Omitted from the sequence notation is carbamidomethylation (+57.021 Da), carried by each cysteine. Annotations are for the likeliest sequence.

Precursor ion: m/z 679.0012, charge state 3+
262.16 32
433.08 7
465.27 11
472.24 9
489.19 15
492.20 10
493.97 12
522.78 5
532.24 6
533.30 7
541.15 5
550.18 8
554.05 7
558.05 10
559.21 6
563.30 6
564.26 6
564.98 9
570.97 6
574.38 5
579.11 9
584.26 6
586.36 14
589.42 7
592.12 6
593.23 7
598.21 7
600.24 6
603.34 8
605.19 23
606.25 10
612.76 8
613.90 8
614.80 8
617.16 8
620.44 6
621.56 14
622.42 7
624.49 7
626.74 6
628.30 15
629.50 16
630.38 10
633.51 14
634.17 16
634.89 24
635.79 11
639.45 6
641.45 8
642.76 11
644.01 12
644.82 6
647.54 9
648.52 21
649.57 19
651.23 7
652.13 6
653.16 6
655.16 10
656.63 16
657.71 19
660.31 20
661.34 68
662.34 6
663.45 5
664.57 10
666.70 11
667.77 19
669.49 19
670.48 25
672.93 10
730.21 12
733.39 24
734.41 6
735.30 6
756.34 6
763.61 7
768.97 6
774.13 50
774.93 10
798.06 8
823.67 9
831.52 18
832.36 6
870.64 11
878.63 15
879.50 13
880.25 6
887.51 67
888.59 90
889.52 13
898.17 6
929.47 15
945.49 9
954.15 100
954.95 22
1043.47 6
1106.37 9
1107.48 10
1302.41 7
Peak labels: y2 at 262.16 | y4 at 492.20 | y5 at 605.19 | y6 at 733.39 | y8 at 929.47 | y8^2+ at 465.27 | y9^2+ at 493.97 | y10 at 1043.47 | y11^2+ at 558.05 | y12^2+ at 586.36 | y15^2+ at 730.21 | y16^2+ at 774.13 | y17^2+ at 831.52 | y18^2+ at 888.59 | y19^2+ at 954.15 | b4 at 489.19 | b12 at 1106.37 | b14 at 1302.41 | b18^2+ at 887.51 | b14-H2O^2+ at 642.76 | y5 isotope at 606.25 | y6 isotope at 734.41
Rank 1: KMNDSNSSGAGGPVKITESR
Chance of being right: 99%
Mods: none; Molecular formula: C81H139N27O32S; Observed mass: 2033.982 Da

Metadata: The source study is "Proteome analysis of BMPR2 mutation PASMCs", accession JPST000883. Species sampled: Mus musculus. Recorded for this sample: material: pulmonary artery smooth muscle cells; genotype: BMPR2 mutant, PERK conditional knockout; treatment: hypoxia. The proteins were cleaved with trypsin. The measurements were made on Orbitrap Fusion ETD. Low-resolution MS/MS; allow 0.5 m/z on fragment masses.